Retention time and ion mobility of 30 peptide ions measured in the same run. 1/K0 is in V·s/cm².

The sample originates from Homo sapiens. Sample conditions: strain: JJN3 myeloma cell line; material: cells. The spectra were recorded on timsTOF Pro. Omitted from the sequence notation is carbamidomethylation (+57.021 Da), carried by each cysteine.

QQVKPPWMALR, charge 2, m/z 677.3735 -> 1/K0 1.025, RT 40.8 min
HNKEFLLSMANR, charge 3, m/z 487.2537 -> 1/K0 0.791, RT 52.2 min
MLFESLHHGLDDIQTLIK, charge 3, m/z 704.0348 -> 1/K0 0.927, RT 99.9 min
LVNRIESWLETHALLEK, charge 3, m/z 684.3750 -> 1/K0 0.925, RT 94.2 min
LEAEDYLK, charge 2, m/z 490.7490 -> 1/K0 0.830, RT 58.1 min
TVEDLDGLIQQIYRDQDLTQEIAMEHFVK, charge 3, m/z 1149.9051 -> 1/K0 1.221, RT 112.2 min
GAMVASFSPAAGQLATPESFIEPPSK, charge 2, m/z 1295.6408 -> 1/K0 1.309, RT 100.2 min
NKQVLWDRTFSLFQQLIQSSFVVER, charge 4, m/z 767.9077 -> 1/K0 0.972, RT 115.9 min
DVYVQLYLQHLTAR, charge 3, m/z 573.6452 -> 1/K0 0.850, RT 93.9 min
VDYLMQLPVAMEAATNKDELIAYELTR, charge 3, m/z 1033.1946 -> 1/K0 1.069, RT 112.8 min
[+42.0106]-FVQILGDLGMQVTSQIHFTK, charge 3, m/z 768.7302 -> 1/K0 0.914, RT 99.3 min
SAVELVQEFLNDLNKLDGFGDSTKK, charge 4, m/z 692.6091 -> 1/K0 0.920, RT 117.6 min
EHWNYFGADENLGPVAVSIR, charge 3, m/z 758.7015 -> 1/K0 0.888, RT 94.2 min
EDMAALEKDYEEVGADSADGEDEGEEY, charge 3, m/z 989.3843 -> 1/K0 0.965, RT 93.2 min
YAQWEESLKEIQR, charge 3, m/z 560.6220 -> 1/K0 0.837, RT 72.8 min
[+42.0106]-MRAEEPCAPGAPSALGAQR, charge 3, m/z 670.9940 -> 1/K0 0.870, RT 71.3 min
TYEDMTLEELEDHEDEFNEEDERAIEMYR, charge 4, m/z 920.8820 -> 1/K0 0.914, RT 100.5 min
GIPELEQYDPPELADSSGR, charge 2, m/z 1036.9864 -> 1/K0 1.144, RT 90.3 min
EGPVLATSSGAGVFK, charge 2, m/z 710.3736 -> 1/K0 0.971, RT 68.3 min
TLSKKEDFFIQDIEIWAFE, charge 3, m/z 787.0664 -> 1/K0 0.905, RT 112.3 min
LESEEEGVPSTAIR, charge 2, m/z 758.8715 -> 1/K0 0.978, RT 54.9 min
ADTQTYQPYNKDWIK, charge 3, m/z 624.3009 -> 1/K0 0.828, RT 61.9 min
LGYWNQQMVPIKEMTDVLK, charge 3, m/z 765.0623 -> 1/K0 1.009, RT 101.4 min
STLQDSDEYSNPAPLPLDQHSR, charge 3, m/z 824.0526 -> 1/K0 0.903, RT 69.1 min
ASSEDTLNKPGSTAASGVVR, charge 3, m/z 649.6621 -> 1/K0 0.839, RT 43.9 min
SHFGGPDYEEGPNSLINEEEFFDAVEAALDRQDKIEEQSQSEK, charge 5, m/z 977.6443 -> 1/K0 1.075, RT 108.7 min
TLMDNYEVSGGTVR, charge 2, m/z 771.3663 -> 1/K0 1.003, RT 65.1 min
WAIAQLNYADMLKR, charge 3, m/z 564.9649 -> 1/K0 0.839, RT 93.7 min
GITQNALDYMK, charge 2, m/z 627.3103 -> 1/K0 0.920, RT 70.7 min
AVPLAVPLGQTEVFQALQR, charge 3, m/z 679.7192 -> 1/K0 0.931, RT 104.1 min